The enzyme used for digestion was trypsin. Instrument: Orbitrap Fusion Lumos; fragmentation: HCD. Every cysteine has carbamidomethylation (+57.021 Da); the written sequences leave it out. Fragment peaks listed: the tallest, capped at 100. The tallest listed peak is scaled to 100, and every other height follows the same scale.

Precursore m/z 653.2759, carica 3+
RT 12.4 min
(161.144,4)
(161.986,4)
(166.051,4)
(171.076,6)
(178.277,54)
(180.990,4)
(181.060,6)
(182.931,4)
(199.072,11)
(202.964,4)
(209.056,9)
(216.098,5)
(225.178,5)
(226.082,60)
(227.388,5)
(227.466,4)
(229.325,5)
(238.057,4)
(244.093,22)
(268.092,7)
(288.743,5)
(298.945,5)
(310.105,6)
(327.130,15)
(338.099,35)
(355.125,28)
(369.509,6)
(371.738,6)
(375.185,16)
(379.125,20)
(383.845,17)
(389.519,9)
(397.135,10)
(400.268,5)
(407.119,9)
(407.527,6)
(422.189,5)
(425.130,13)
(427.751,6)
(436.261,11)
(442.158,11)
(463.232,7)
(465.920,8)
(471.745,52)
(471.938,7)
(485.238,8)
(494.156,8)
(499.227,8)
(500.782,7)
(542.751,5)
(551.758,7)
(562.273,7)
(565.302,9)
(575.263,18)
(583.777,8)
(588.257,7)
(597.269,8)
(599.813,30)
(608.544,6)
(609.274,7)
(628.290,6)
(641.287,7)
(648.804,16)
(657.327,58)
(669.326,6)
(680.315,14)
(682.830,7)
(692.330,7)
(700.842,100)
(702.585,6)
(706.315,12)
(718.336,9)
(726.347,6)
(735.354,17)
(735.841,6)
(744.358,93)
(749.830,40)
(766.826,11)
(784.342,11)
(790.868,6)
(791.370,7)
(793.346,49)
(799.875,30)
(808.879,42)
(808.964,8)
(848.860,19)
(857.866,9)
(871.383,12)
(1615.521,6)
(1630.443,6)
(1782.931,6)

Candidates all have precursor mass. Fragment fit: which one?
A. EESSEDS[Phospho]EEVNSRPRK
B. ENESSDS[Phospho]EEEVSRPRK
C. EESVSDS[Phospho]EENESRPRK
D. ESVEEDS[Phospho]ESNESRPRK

Answer B: ENESSDS[Phospho]EEEVSRPRK.

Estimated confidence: almost certain, 99%
Matched peaks:
mz,ion
216.10,a2
226.08,b2-H2O
244.09,b2
355.13,b3-H2O
371.74,y6^2
400.27,y3
436.26,y7^2
442.16,b4-H2O
500.78,y8^2
565.30,y9^2
599.81,y10-H3PO4^2
648.80,y10^2
657.33,y11-H3PO4^2
700.84,y12-H3PO4^2
706.32,y11^2
744.36,y13-H3PO4^2
749.83,y12^2
784.34,y13-H2O^2
793.35,y13^2
808.88,y14-H3PO4^2
848.86,y14-H2O^2
857.87,y14^2